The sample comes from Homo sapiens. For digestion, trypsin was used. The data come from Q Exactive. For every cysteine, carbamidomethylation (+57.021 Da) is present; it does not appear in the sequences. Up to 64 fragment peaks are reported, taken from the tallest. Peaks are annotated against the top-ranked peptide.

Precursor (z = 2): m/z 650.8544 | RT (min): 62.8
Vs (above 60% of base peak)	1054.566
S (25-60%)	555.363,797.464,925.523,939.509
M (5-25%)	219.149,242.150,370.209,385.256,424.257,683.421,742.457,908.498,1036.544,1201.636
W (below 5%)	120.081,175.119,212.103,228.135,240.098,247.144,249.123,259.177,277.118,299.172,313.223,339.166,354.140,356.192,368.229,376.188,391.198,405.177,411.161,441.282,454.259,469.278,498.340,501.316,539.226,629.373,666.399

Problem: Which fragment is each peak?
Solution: 175.119 is y1 | 385.256 is y3 | 498.340 is y4 | 555.363 is y5 | 683.421 is y6 | 797.464 is y7 | 925.523 is y8 | 1054.566 is y9 | 1201.636 is y10 | 247.144 is b2 | 376.188 is b3 | 368.229 is y3-NH3 | 666.399 is y6-NH3 | 908.498 is y8-NH3 | 219.149 is a2 | 249.123 is internal FE-CO | 277.118 is internal FE | 299.172 is internal QGL | 405.177 is internal FEQ | 120.081 is immonium F

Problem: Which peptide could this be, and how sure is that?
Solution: VFEQNQGLPLR - 99%

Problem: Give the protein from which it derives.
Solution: Amine oxidase [copper-containing] 3 (AOC3, Q16853), residues 431 to 441.

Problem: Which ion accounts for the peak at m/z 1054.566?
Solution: Ion: y9. m/z: 1054.566. Corresponds to the last 9 residues (EQNQGLPLR), charge 1+.

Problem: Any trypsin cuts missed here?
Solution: No site was missed.

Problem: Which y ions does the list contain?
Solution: y1, y3, y4, y5, y6, y7, y8, y9 and y10.